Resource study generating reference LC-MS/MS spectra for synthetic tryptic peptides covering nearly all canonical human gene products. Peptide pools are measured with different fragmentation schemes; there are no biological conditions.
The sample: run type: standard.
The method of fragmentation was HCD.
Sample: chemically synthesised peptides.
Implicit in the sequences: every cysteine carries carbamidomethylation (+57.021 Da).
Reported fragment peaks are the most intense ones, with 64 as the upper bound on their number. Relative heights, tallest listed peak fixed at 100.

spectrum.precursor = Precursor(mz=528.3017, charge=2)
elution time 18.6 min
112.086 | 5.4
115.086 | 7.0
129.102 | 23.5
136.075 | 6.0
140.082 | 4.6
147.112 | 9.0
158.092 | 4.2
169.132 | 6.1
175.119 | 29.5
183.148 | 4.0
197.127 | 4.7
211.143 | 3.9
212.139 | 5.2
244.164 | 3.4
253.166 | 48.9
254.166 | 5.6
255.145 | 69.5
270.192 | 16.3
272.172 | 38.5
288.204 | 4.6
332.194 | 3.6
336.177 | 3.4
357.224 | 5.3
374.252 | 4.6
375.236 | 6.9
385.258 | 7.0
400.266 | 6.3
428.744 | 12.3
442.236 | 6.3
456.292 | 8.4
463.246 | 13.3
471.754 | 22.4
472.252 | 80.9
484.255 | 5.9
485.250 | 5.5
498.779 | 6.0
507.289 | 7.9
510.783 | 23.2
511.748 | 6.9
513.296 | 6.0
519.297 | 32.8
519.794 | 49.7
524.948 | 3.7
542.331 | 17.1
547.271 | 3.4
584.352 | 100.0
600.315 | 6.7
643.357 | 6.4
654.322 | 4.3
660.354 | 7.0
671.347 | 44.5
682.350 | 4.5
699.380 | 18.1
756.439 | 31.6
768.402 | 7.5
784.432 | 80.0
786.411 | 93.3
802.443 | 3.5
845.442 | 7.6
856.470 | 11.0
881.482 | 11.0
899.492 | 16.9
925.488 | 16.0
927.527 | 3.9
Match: LRSDGAAIPR
Estimated confidence: 99%
Modified residues: none; Calculated monoisotopic mass: 1054.5883 Da; Share of listed intensity explained: 75%; Cleavages seen: 7 of 9; Residues whose order the peaks leave open: L1-R2, G5-A6
Labelled peaks:
112.09 → Imm-R-NH3
158.09 → y1-NH3
175.12 → y1
183.15 → int IP-CO
211.14 → int IP
253.17 → b2-NH3
255.15 → y2-NH3
270.19 → b2
272.17 → y2
336.18 → b7++
357.22 → b3
385.26 → y3
456.29 → y4
463.25 → y9-NH3++
472.25 → b4
519.30 → p-H2O++
519.79 → p-NH3++
584.35 → y6
600.32 → b6
643.36 → a7
654.32 → b7-NH3
671.35 → b7
682.35 → y7-NH3
699.38 → y7
756.44 → a8
768.40 → y8-H2O
784.43 → b8
786.41 → y8
881.48 → b9
925.49 → y9-NH3